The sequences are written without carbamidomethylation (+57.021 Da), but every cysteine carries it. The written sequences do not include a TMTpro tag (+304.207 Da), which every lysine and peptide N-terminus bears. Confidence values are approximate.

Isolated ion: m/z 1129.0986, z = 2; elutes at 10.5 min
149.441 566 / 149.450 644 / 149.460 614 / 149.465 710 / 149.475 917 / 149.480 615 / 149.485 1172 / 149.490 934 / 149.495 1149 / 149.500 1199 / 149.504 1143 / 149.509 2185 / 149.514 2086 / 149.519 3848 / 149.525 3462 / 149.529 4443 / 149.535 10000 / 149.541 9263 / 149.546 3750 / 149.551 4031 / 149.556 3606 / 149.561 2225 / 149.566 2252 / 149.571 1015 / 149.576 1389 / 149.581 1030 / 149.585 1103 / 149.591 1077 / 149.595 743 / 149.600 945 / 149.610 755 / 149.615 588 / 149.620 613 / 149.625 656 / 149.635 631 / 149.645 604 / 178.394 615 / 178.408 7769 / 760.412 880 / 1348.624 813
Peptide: KGDSNANSDVCAAALR
ID confidence: 60%
Neutral mass: 2256.183 Da
Peak identities:
m/z 760.412: y7
m/z 1348.624: y13

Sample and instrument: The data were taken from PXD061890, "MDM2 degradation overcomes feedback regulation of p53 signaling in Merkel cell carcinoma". The sample was sourced from Homo sapiens. enzyme=trypsin. Spectra were recorded on Orbitrap Fusion Lumos using HCD fragmentation.